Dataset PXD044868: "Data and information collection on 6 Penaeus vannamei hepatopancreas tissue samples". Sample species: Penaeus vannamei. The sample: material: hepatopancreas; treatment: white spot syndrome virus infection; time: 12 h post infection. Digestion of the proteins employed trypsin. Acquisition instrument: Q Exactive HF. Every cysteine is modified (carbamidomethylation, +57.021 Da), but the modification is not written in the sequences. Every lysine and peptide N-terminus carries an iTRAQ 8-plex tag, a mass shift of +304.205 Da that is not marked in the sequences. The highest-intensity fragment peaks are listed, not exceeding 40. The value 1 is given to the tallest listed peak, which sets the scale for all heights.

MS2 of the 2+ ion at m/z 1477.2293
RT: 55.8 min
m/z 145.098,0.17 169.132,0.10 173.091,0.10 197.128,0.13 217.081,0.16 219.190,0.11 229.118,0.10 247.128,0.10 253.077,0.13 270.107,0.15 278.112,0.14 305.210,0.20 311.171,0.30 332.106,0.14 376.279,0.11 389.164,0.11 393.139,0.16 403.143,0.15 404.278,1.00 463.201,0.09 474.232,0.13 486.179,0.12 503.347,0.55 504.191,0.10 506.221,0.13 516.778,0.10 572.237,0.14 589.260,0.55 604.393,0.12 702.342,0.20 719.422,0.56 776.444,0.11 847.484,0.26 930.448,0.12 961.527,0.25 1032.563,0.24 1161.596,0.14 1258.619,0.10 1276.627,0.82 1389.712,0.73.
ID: VVTDGANAEDLPVNYDLLDTATDDL
Confidence: almost certain
Next best: n/a
Modifications: only the fixed ones | Monoisotopic mass: 2952.4395 Da | Explained intensity: 88% | Measured neutral mass: 2952.444 Da | Stretches of unproven order: P12-A21, T22-D23, D24-L25
Peak annotations: 145.10 -> int. TA-CO, 169.13 -> int. PV-CO, 173.09 -> int. TA, 197.13 -> int. PV, 217.08 -> int. TD, 229.12 -> y2-H2O, 247.13 -> y2, 278.11 -> int. NY, 305.21 -> intact tag, 311.17 -> int. PVN, 332.11 -> int. TDD, 389.16 -> int. DTAT, 393.14 -> int. NYD, 403.14 -> int. ATDD, 404.28 -> b1, 463.20 -> y4, 474.23 -> int. PVNY, 503.35 -> b2, 506.22 -> int. NYDL, 589.26 -> int. PVNYD, 604.39 -> b3, 702.34 -> int. PVNYDL, 719.42 -> b4, 776.44 -> b5, 847.48 -> b6, 961.53 -> b7, 1032.56 -> b8, 1161.60 -> b9, 1258.62 -> b10-H2O, 1276.63 -> b10, 1389.71 -> b11